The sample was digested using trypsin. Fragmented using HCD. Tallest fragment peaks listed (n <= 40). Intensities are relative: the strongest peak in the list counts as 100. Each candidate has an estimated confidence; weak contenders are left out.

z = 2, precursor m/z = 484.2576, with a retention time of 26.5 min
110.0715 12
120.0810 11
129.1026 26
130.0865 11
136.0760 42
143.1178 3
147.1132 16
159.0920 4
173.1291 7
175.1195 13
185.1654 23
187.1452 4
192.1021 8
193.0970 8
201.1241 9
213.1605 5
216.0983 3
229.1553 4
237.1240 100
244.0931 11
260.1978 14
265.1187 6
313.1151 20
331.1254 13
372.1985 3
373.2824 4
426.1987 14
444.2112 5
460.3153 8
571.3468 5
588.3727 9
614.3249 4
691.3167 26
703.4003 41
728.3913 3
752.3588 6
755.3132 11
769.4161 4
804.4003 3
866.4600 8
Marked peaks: 147.1132: y1 +K | 260.1978: y2 +L | 373.2824: y3 +I | 460.3153: y4 +S | 588.3727: y5 +Q | 703.4003: y6 +D | 866.4600: y7 +Y | 265.1187: b2 +TY | 129.1026: y1-H2O | 130.0865: y1-NH3 | 571.3468: y5-NH3 | 237.1240: a2 | 173.1291: internal SI-CO | 201.1241: internal SI | 216.0983: internal QS | 244.0931: internal DQ | 313.1151: internal DQS-H2O | 331.1254: internal DQS | 444.2112: internal DQSI | 136.0760: immonium Y
Possible identities:
- TYDQSILK (very strong, 98%)
Mods: none
Chemical formula: C43H70N10O15
Monoisotopic mass: 966.5022 Da
Mass error: -1.6 ppm
Backbone bonds with an ion: 7 of 7
Precursor neutral mass: 966.501 Da
Stretches of unproven order: none